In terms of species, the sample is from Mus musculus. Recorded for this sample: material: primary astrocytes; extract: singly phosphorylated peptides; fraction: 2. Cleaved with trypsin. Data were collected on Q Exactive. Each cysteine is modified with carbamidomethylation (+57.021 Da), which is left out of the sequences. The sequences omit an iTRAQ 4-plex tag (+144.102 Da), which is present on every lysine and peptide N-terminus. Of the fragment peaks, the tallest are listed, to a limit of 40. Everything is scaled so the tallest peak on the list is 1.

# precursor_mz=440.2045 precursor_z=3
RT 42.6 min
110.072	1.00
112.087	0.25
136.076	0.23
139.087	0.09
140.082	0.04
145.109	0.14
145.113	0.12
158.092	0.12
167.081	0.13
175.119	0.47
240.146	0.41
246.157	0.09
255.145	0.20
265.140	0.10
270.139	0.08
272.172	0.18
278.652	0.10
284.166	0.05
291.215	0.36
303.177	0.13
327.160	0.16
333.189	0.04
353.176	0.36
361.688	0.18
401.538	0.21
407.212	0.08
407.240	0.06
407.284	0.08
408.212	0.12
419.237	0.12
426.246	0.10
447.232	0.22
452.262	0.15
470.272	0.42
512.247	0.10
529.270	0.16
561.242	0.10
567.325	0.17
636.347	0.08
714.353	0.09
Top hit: TSNHS[Phospho]PPTPR with an M+1 precursor
Match confidence: 85%
Not ruled out: GHS[Phospho]VGGAPEQR (prob. 10%)
Order not shown by the fragments: H4-S5, P7-T8
Fragment ions for the leading candidate:
  110.072 imm H
  112.087 imm R-NH3
  145.109 whole tag
  158.092 y1-NH3
  175.119 y1
  246.157 b1
  255.145 y2-NH3
  272.172 y2
  284.166 y5²⁺
  327.160 b5-H3PO4²⁺
  333.189 b2
  407.212 precursor-H3PO4³⁺
  419.237 a3
  447.232 b3
  452.262 y4-H2O
  470.272 y4
  567.325 y5
  636.347 y6-H3PO4